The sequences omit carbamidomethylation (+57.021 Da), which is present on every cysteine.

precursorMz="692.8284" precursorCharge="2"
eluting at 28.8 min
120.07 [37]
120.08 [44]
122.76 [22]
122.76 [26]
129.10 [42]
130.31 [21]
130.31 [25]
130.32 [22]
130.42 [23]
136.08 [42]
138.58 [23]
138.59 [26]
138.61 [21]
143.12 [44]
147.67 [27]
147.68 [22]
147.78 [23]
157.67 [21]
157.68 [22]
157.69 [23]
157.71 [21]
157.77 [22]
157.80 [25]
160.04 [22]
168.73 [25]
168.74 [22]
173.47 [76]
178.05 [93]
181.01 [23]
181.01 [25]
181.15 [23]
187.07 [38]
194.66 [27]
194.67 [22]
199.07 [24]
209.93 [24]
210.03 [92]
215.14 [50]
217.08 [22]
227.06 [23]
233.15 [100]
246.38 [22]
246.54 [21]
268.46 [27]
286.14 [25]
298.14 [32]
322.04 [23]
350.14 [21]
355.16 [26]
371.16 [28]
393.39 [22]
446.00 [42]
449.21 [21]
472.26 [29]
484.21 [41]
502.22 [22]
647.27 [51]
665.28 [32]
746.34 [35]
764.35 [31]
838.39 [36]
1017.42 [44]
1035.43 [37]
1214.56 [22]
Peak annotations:
  233.15 y2
  647.27 b6-18
  215.14 y2-18
  136.08 Imm-Y
  484.21 b5-18
  120.07 y1
  1035.43 b10-18
  746.34 b7-18
  298.14 b3-18
  665.28 b6
  764.35 b7
  355.16 b4-18
  286.14 internal VGE
  199.07 b2-18
  502.22 b5
  217.08 b2
  350.14 internal GEY
  449.21 internal VGEY
Best candidate: ESVGEYVDSSVLT
Match confidence: very high, 99%
Precursor error: +1.2 ppm
Share of listed intensity explained: 32%
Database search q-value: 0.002
Observed mass: 1383.642 Da

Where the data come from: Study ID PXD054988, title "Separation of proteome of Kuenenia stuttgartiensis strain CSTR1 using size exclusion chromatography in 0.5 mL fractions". Sample source (organism): Candidatus Kuenenia stuttgartensis. The sample: run type: fraction series; strain: CSTR1; material: cell extract; extract: size exclusion fraction F4 (0.5 mL); fraction: F4. Protease used: trypsin. The measurements used Orbitrap Fusion as the mass spectrometer and HCD for fragmentation.